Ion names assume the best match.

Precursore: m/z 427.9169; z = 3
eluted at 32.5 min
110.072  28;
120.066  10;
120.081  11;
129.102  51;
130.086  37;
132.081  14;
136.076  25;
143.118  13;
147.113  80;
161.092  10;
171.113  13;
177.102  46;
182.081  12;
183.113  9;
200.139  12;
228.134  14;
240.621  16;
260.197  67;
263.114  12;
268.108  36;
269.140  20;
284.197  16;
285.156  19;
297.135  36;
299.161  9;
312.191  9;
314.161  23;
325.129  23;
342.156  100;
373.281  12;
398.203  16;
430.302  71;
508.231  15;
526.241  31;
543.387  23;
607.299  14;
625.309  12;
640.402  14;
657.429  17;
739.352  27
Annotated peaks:
147.113 → y1 +K
260.197 → y2 +I
373.281 → y3 +I
430.302 → y4 +G
543.387 → y5 +L
657.429 → y6 +N
342.156 → b2 +(cam)-FH
526.241 → b4 +PS
625.309 → b5 +V
739.352 → b6 +N
129.102 → y1-H2O
130.086 → y1-NH3
640.402 → y6-NH3
508.231 → b4-H2O
607.299 → b5-H2O
177.102 → a1
314.161 → a2
143.118 → int. LG-CO
171.113 → int. LG
200.139 → int. NL-CO
228.134 → int. NL
284.197 → int. LGI
285.156 → int. NLG
398.203 → int. PSVN
110.072 → imm. H
120.081 → imm. F
Candidate peptides:
#1 (cam)-FHPSVNLGIIK 0.55
#2 FH(cam)PSVNLGIIK 0.20
The doubt is over which residue is modified.
Observed mass: 1280.729 Da

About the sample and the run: Recorded for this sample: organism: SEM1b microbial consortium (Ruminiclostridium thermocellum, Coprothermobacter proteolyticus, Methanothermobacter thermautotrophicus and others); material: cells from culture; medium: spruce cellulose medium; time: 38 h. For digestion, trypsin was used. The spectra come from Q Exactive, and fragmentation was by HCD.